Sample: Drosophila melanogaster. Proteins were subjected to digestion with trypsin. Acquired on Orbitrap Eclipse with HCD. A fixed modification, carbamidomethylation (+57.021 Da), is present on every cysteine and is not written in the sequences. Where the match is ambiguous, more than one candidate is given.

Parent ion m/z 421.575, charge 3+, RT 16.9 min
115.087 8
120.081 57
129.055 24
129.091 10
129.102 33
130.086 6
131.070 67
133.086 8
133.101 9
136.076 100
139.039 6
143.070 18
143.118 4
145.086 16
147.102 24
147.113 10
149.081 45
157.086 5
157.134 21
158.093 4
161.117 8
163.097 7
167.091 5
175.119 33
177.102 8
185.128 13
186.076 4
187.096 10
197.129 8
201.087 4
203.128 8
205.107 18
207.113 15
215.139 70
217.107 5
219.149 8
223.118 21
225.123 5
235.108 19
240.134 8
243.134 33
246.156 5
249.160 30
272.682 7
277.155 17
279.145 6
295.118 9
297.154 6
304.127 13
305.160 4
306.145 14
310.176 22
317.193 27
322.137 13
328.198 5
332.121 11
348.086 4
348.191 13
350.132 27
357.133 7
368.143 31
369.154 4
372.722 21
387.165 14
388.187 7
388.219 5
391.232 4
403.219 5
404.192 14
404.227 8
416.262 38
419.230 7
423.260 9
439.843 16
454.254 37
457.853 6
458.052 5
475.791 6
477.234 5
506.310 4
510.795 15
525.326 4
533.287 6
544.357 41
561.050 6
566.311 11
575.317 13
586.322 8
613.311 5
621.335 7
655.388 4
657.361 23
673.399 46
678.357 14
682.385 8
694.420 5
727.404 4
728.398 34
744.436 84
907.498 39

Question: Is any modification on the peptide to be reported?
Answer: No reportable modification.

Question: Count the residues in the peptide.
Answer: Length: 11 residues.

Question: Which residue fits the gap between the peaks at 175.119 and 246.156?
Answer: The gap comes to 71.037. The residue that fits is alanine (A), residue mass 71.037.

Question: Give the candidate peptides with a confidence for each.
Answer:
* IELYAEKVAAR, 0.99

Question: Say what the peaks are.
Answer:
  136.076 imm Y
  158.093 y1-NH3
  175.119 y1
  215.139 a2
  225.123 b2-H2O
  243.134 b2
  246.156 y2
  272.682 y5^2+
  317.193 y3
  328.198 y6-H2O^2+
  348.191 LYA internal
  372.722 y7^2+
  416.262 y4
  454.254 y8^2+
  477.234 ELYA internal
  510.795 y9^2+
  544.357 y5
  566.311 y10-H2O^2+
  575.317 y10^2+
  655.388 y6-H2O
  673.399 y6
  727.404 y7-NH3
  744.436 y7
  907.498 y8